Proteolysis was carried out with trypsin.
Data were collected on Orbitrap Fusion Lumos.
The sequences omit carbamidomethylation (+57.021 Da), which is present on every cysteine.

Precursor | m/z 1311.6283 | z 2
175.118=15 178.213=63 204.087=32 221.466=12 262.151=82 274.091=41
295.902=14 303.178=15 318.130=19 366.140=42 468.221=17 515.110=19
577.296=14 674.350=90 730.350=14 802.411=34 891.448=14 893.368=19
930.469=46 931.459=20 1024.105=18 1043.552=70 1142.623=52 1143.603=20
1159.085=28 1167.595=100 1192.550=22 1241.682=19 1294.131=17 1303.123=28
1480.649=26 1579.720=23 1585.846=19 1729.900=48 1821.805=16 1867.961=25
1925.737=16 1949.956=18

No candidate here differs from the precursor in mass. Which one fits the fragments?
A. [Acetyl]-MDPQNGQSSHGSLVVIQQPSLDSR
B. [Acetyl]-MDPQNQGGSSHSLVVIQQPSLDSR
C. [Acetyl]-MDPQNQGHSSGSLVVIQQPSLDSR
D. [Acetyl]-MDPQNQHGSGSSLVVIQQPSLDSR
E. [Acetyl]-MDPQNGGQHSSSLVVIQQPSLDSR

Best fit: D
Number of matched b and y ions: 12 for A, 12 for B, 13 for C, 15 for D and 12 for E.

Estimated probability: 99%
Ions assigned:
175.118	y(1)
262.151	y(2)
577.296	y(5)
674.350	y(6)
802.411	y(7)
930.469	y(8)
1043.552	y(9)
1142.623	y(10)
1241.682	y(11)
1585.846	y(15)
1729.900	y(17)
1167.595	y(22)++
893.368	b(7)
1480.649	b(14)
1579.720	b(15)
1159.085	y(22)-NH3++
1303.123	precursor-NH3++
468.221	internal-PQNQ